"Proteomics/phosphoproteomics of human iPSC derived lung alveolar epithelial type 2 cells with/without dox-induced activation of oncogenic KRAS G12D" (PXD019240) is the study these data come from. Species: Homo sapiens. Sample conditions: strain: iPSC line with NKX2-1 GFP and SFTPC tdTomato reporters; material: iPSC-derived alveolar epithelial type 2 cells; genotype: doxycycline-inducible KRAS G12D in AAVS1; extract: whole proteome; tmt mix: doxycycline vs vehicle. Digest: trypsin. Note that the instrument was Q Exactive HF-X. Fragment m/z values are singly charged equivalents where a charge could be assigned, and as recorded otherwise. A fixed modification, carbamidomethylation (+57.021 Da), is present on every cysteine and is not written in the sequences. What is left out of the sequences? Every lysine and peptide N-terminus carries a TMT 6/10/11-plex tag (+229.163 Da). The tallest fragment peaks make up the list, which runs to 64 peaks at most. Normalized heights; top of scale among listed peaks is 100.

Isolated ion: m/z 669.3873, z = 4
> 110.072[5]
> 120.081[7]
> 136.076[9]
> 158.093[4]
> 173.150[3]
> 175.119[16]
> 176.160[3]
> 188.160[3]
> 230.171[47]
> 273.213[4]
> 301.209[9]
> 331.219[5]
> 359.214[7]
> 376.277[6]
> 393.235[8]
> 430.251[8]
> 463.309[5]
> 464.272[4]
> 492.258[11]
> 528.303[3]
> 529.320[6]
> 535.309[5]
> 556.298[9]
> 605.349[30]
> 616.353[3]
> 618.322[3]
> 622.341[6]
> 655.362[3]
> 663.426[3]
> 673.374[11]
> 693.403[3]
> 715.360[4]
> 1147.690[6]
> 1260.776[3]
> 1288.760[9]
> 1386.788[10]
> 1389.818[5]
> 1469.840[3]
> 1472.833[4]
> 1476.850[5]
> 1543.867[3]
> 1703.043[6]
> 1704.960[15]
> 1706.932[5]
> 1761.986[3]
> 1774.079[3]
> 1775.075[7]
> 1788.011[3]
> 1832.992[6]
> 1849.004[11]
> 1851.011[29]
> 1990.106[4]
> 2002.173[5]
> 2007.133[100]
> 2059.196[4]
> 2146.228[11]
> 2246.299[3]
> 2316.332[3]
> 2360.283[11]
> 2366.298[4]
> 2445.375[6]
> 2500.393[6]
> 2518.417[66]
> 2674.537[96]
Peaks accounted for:
| m/z | ion |
|---|---|
| 376.277 | y1 +K |
| 463.309 | y2 +S |
| 663.426 | y4 +SL |
| 1288.760 | y9 |
| 1703.043 | y11 +GK |
| 1774.079 | y12 +A |
| 2002.173 | y14 +PM |
| 2059.196 | y15 +G |
| 2146.228 | y16 +S |
| 2316.332 | y18 +AV |
| 359.214 | b1 +E |
| 430.251 | b2 +A |
| 529.320 | b3 +V |
| 616.353 | b4 +S |
| 673.374 | b5 +G |
| 1386.788 | b10 |
| 655.362 | b5-H2O |
| 331.219 | a1 |
| 2674.537 | precursor |
| 120.081 | imm(F) |
| 230.171 | tag ion |
Putative IDs:
- EAVSGPMAGKPFRPQSLSK (confidence 0.99)
Monoisotopic mass: 2673.5245 Da
Precursor error: -1.6 ppm
Bond coverage: 11 of 18
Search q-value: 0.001
Taxon: Homo sapiens
Precursor neutral mass: 2673.520 Da
Order not fixed by the main ion series: P6-M7, G9-K10, P11-Q15, S16-L17